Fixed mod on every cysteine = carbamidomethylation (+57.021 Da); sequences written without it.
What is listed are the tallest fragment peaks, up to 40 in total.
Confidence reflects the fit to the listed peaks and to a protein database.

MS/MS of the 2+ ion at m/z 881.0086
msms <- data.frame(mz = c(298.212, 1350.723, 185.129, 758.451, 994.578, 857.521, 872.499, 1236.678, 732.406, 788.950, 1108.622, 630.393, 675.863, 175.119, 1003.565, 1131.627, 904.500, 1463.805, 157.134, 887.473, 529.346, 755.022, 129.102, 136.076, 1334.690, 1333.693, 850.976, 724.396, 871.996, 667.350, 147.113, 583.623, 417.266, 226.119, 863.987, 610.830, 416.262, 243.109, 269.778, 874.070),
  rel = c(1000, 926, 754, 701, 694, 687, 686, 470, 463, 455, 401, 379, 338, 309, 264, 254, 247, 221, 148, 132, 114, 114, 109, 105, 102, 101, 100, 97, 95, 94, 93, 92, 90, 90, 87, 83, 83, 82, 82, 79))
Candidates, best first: {"ALLLNQNHVQTLQLR": "99%"}
Calculated monoisotopic mass: 1760.0057 Da
Precursor error: -1.7 ppm
Matched intensity: 89%
Bonds covered: 12 of 14
Source protein: Tetratricopeptide repeat protein 13 (TTC13, Q8NBP0)
Position in protein: 343-357
Species: Homo sapiens
Matched peaks:
  175.119 y1
  416.262 y3
  529.346 y4
  630.393 y5
  758.451 y6
  857.521 y7
  994.578 y8
  1108.622 y9
  1236.678 y10
  1350.723 y11
  675.863 y11++
  1463.805 y12
  732.406 y12++
  788.950 y13++
  185.129 b2
  298.212 b3
  904.500 b8
  1003.565 b9
  1131.627 b10
  1333.693 y11-NH3
  667.350 y11-NH3++
  887.473 b8-NH3
  157.134 a2
  871.996 parent-H2O++
  872.499 parent-NH3++
  243.109 internal-NQ
  1334.690 y11-NH3 isotope

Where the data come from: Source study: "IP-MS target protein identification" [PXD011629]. Recorded for this sample: material: SDS-PAGE gel band of immunoprecipitate; treatment: immunoprecipitation with monoclonal antibody; extract: antibody pull-down, in-gel digest. The digesting enzyme was trypsin. Spectra were acquired by HCD fragmentation.